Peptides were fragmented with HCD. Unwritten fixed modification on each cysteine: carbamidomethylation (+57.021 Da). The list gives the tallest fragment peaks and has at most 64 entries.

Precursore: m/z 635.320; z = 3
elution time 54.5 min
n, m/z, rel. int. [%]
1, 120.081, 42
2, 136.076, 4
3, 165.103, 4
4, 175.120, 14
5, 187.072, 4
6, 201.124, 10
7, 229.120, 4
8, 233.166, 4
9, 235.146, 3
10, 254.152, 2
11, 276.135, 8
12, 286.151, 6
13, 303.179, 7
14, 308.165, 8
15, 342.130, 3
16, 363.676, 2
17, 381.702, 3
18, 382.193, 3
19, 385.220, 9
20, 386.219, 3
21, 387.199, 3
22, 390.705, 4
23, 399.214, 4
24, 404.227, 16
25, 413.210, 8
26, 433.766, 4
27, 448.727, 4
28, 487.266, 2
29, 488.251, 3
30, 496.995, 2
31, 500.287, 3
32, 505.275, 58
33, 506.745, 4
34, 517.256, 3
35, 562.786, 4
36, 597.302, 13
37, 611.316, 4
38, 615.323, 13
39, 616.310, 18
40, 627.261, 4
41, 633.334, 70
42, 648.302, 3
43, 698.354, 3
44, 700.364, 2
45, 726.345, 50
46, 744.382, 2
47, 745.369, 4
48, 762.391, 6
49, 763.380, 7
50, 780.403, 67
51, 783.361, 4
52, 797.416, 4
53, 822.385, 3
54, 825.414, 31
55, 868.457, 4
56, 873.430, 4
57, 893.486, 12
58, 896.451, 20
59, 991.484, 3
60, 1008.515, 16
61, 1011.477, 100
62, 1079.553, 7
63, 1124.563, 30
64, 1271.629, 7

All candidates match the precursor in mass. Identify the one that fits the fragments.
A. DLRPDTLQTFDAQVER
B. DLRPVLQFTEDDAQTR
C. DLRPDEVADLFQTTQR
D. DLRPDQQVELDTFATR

Chosen: C (DLRPDEVADLFQTTQR). Match counts for b and y ions: 5 for A, 4 for B, 23 for C and 4 for D.

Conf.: 90%
Peaks accounted for:
y1: 175.120
y2: 303.179
y3: 404.227
y4: 505.275
y5: 633.334
y6: 780.403
y6++: 390.705
y7: 893.486
y8: 1008.515
y9: 1079.553
b2: 229.120
b3: 385.220
b5: 597.302
b6: 726.345
b6++: 363.676
b7: 825.414
b7++: 413.210
b8: 896.451
b8++: 448.727
b9: 1011.477
b10: 1124.563
b10++: 562.786
b11: 1271.629
y2-NH3: 286.151
y3-H2O: 386.219
y3-NH3: 387.199
y4-H2O: 487.266
y4-NH3: 488.251
y5-H2O: 615.323
y5-NH3: 616.310
y5-H2O++: 308.165
y6-H2O: 762.391
y6-NH3: 763.380
y6-H2O++: 381.702
y6-NH3++: 382.193
y8-NH3: 991.484
a2: 201.124
a6: 698.354
a7: 797.416
a8: 868.457
AD internal: 187.072
FQ internal: 276.135
PDE internal: 342.130
PDEVAD internal: 627.261
immonium F: 120.081